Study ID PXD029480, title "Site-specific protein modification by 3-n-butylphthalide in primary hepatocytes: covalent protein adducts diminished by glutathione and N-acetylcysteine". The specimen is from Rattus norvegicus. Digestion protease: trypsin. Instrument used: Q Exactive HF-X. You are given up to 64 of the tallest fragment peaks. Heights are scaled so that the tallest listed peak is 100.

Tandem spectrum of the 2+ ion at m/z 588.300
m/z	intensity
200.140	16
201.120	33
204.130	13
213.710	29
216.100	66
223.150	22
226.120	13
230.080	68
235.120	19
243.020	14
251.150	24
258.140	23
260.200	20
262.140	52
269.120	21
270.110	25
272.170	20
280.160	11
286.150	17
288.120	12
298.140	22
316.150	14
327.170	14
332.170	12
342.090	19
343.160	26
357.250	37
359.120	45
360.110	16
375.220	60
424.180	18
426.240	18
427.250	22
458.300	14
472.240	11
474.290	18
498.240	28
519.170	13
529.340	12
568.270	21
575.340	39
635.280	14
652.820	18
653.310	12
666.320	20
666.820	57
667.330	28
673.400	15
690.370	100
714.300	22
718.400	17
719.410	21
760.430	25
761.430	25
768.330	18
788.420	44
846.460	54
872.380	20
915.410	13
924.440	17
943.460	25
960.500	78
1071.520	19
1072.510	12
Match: NTNGVDTVLDK
Match probability: 99%
Formula: C48H82N14O20; Calculated mass: 1174.5830 Da; Explained intensity: 32%; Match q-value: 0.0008; Protein's organism: Rattus norvegicus
Annotated peaks: 262.140 = y2, 375.220 = y3, 474.290 = y4, 575.340 = y5, 690.370 = y6, 846.460 = y8, 960.500 = y9, 216.100 = b2, 943.460 = y9-NH3, 472.240 = y9-NH3^2+, 298.140 = VDT-H2O internal, 316.150 = VDT internal